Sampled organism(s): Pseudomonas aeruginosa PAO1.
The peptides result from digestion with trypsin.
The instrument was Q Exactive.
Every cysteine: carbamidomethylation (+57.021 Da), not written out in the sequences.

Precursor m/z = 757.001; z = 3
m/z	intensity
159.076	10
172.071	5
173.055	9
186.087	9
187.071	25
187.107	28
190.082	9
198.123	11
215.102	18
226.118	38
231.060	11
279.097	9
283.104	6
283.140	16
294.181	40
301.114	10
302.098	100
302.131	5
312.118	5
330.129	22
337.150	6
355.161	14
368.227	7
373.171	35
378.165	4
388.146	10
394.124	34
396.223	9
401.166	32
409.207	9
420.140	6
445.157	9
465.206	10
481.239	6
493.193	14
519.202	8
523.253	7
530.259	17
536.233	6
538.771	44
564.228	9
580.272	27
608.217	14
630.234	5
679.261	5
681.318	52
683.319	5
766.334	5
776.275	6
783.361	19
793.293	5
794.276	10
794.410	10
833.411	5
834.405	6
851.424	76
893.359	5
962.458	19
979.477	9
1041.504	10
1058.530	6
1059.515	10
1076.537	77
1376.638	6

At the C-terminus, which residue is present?
Lysine (K).

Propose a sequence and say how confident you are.
ADDVYDDVDGQPQGLTGNDFK
Confidence: 0.99
Next best: none

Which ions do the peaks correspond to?
m/z 302.098: b3+
m/z 1076.537: y10+
m/z 851.424: y8+
m/z 681.318: y6+
m/z 538.771: y10++
m/z 294.181: y2+
m/z 226.118: QP internal
m/z 373.171: a4+
m/z 394.124: YDD internal
m/z 401.166: b4+
m/z 187.107: DV-CO internal
m/z 580.272: y5+
m/z 187.071: b2+
m/z 330.129: DDV internal
m/z 962.458: y9-NH3+
m/z 215.102: DV internal
m/z 530.259: y10-NH3++
m/z 283.140: GQP internal
m/z 493.193: DDVY internal
m/z 198.123: QP-CO internal
m/z 231.060: DD internal
m/z 301.114: DGQ internal
m/z 1059.515: y10-NH3+
m/z 794.410: y7+
m/z 388.146: TGND internal
m/z 159.076: a2+
m/z 794.276: b7+
m/z 564.228: b5+
m/z 279.097: YD internal
m/z 409.207: y3+
m/z 186.087: GQ internal
m/z 979.477: y9+
m/z 445.157: DDVD internal
m/z 396.223: PQGL internal
m/z 173.055: DG internal
m/z 523.253: y4+
m/z 536.233: a5+
m/z 776.275: b7-H2O+
m/z 481.239: y9-H2O++
m/z 1376.638: y13+
m/z 1058.530: y10-H2O+
m/z 834.405: y8-NH3+
m/z 679.261: b6+
m/z 893.359: b8+
m/z 172.071: GN internal
m/z 833.411: y8-H2O+
m/z 378.165: DVY internal